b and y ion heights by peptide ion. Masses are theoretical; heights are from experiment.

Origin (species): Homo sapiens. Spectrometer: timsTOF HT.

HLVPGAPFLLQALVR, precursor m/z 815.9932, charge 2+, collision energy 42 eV
251.150 82 b2
350.219 59 b3
387.271 32 y3
575.330 100 b6
586.367 45 y5
699.451 51 y6
819.451 51 b8
1056.656 33 y9
1127.693 43 y10
1184.715 29 y11
1281.768 73 y12
1380.836 70 y13

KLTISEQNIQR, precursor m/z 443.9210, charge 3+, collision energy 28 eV
303.178 57 y2
343.234 62 b3
416.262 71 y3
456.318 100 b4
530.305 19 y4
543.350 28 b5
658.363 65 y5
672.393 21 b6
787.406 37 y6
800.451 20 b7
874.438 13 y7
914.494 13 b8

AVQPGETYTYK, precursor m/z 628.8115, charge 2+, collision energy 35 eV
299.171 87 b3
411.224 100 y3
574.287 56 y4
804.377 43 y6
861.399 72 y7
958.452 56 y8

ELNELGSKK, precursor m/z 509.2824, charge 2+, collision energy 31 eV
243.134 40 b2
357.177 51 b3
362.240 51 y3
419.261 92 y4
486.219 38 b4
532.345 98 y5
661.388 72 y6
775.431 100 y7
871.452 39 b8
888.515 53 y8

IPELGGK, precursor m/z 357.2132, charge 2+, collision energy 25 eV
261.156 100 y3
340.187 53 b3
374.240 72 y4
503.282 80 y5
600.335 91 y6

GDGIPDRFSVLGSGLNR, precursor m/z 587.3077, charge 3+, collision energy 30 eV
289.162 50 y2
343.161 43 b4
459.267 43 y4
522.759 100 b10^2
546.299 89 y5
603.321 82 y6
603.341 58 y11^2
709.381 59 y13^2
716.405 61 y7
794.434 96 y15^2
815.473 86 y8
902.505 50 y9
1044.511 30 b10

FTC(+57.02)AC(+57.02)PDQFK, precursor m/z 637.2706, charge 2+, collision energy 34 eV
294.181 53 y2
409.154 84 b3
422.240 46 y3
480.191 74 b4
537.267 29 y4
634.320 100 y5
640.222 74 b5
794.350 65 y6
865.387 32 y7
980.360 32 b8
1025.418 51 y8

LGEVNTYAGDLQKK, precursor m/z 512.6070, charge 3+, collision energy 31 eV
300.155 46 b3
403.266 69 y3
513.267 99 b5
569.299 31 y10^2
614.314 68 b6
688.399 100 y6
711.865 44 y13^2
759.436 40 y7
1020.463 58 b10
1137.590 46 y10

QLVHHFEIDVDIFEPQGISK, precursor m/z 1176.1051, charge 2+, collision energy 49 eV
404.250 86 y4
615.336 85 b5
629.362 100 y6
1018.557 82 y9
1333.654 51 b11

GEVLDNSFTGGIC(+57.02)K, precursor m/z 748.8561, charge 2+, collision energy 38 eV
286.140 30 b3
307.143 43 y2
420.228 100 y3
477.249 63 y4
514.251 41 b5
534.270 90 y5
635.318 77 y6
782.387 64 y7
869.419 34 y8
983.461 90 y9
1098.488 70 y10
1190.569 30 b12
1211.573 70 y11
1310.641 30 y12
1350.599 53 b13